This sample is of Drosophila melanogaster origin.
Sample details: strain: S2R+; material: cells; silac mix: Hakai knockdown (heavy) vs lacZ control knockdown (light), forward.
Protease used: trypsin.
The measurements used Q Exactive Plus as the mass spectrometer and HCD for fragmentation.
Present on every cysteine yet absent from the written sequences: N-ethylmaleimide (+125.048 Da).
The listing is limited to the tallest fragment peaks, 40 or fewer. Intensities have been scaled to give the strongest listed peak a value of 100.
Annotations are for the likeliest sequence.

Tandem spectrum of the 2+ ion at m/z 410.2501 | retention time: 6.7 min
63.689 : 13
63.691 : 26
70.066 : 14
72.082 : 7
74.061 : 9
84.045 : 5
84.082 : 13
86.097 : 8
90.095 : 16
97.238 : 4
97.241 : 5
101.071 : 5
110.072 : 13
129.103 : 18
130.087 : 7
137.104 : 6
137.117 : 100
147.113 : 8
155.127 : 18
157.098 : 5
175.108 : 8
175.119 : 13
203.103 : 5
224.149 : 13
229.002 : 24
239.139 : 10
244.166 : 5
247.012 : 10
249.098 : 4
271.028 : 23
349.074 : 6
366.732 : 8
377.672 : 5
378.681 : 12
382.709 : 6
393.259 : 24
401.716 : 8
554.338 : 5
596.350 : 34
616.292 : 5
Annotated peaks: 155.127 y1 +K(+8), 596.350 y5, 366.732 y6 2+ +K(+8), 224.149 b2 +SK(+8), 137.117 y1-H2O, 84.045 imm E-H2O, 86.097 imm L/I, 101.071 imm Q
What it could be:
1) SK(+8)AELQK(+8) (95%)
Modified residues: a heavy SILAC label on K2 and a heavy SILAC label on K7
Theoretical neutral mass: 818.4833 Da
Precursor mass error: +2.9 ppm
Intensity explained: 36%
Bonds covered: 3 of 6
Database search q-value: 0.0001
Species: Drosophila melanogaster
Precursor neutral mass: 818.486 Da